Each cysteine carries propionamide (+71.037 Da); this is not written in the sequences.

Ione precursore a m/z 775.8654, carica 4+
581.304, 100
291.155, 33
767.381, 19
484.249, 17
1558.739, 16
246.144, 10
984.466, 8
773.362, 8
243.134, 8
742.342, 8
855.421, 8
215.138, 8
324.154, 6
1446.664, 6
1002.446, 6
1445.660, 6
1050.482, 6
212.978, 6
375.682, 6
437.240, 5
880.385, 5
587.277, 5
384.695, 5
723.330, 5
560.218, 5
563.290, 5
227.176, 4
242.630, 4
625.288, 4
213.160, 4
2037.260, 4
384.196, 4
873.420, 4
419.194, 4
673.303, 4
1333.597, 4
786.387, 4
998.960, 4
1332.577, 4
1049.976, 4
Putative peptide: IEPFSSPPELPDVM(ox)KPQDSGSSANEQAVQ (60%)
Observed mass: 3099.432 Da
Fragment ions: 246.144 -> y2 +VQ; 773.362 -> y15 2+; 1002.446 -> y19 2+; 243.134 -> b2 +IE; 855.421 -> b8; 984.466 -> b9 +E; 742.342 -> y7-NH3; 1049.976 -> y20-H2O 2+; 1050.482 -> y20-NH3 2+; 215.138 -> a2

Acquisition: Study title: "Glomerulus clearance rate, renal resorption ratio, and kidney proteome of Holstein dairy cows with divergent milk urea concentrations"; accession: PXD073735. The analysed material came from Bos taurus. Peptides were produced with trypsin as the protease. The data come from Q Exactive HF.